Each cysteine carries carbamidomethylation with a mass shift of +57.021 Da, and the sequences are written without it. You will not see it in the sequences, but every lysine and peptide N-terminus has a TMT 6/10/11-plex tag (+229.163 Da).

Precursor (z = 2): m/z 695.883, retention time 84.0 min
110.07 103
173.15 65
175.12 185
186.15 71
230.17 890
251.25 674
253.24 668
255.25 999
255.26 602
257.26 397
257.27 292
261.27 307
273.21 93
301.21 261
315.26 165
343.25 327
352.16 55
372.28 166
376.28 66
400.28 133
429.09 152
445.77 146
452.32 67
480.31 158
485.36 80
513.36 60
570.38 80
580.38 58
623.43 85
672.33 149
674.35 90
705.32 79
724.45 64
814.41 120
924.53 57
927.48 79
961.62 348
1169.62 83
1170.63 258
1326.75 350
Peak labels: y_1 at 175.12; y_6 at 674.35; b_1 at 301.21; b_2 at 400.28; b_3 at 513.36; b_4 at 570.38; y_8-CH4SO at 814.41; y_9-CH4SO at 927.48; b_6-CH4SO at 724.45; a_1 at 273.21; a_2 at 372.28; a_3 at 485.36; intact tag at 230.17
First choice: AVLGM(ox)AAEVER (90%)
PTMs: oxidation on M5 | Matched intensity: 25% | Bond coverage: 6 of 10 | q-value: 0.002 | Protein: Glycerate kinase (A0A3Q2CIU7) | Precursor neutral mass: 1389.751 Da

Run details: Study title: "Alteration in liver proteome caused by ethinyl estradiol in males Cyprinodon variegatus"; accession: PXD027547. The sample material stems from Cyprinodon variegatus. Experimental condition: run type: fraction series; material: liver; sex: male; TMT mix: 5 ethinyl estradiol 100 ng/L pools and 5 solvent control (DMSO) pools; time: 7 days exposure. Digestion of the proteins employed trypsin. Spectra were acquired on LTQ Orbitrap Elite.